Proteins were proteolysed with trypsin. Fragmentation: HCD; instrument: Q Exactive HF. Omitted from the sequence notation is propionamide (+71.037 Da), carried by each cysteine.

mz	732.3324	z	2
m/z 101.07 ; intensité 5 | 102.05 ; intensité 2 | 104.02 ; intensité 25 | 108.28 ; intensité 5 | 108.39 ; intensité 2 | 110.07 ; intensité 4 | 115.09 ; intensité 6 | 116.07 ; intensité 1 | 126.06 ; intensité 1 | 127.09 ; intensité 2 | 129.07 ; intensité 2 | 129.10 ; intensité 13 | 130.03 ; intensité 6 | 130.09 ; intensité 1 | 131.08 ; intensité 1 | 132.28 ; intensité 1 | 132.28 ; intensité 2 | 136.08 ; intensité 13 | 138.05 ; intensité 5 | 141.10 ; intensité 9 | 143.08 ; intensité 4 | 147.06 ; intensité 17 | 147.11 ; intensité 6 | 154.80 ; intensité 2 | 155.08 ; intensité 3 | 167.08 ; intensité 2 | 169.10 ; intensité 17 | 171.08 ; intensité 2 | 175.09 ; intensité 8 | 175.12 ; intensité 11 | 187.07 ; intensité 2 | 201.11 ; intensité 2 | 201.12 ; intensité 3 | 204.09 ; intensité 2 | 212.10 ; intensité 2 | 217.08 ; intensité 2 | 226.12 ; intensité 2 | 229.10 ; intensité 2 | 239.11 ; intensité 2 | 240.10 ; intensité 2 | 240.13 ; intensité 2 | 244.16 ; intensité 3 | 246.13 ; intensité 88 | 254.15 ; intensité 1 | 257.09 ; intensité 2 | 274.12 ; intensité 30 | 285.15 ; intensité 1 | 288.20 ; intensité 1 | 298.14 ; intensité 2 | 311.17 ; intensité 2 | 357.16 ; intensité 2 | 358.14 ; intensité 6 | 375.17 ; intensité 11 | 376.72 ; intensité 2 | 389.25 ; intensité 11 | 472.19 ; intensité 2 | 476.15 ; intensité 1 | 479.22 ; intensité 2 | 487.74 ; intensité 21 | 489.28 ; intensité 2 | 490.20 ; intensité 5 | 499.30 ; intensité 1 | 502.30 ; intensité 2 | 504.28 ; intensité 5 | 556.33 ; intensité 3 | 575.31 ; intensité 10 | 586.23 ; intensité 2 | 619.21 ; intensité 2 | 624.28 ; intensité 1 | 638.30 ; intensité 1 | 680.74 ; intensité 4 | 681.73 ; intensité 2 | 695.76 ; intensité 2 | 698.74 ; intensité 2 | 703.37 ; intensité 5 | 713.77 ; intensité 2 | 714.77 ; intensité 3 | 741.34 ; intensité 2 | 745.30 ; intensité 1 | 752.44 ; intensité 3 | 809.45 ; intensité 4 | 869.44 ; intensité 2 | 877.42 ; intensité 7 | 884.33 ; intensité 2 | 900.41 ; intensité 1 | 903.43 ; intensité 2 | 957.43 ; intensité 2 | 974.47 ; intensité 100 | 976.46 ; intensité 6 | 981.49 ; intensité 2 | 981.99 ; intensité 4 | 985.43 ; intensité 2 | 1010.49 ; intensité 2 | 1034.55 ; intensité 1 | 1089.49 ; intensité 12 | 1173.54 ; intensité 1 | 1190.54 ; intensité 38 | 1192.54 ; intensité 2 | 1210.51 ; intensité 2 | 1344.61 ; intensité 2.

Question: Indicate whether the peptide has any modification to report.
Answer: No modifications to list.

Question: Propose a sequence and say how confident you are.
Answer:
  CVTDPCQADTIR, 0.99

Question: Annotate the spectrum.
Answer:
175.12  y(1)
288.20  y(2)
389.25  y(3)
504.28  y(4)
575.31  y(5)
703.37  y(6)
877.42  y(7)
974.47  y(8)
487.74  y(8)^2
1089.49  y(9)
1190.54  y(10)
274.12  b(2)
375.17  b(3)
490.20  b(4)
957.43  y(8)-NH3
479.22  y(8)-NH3^2
357.16  b(3)-H2O
472.19  b(4)-H2O
147.06  a(1)
246.13  a(2)
187.07  internal-AD
201.12  internal-VT
217.08  internal-TD
586.23  internal-PCQAD
101.07  Q immonium

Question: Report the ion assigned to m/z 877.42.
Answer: The ion observed at m/z 877.42 is y(7). It represents the last 7 residues (CQADTIR), charge 1+.

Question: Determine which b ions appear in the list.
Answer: b2, b3 and b4.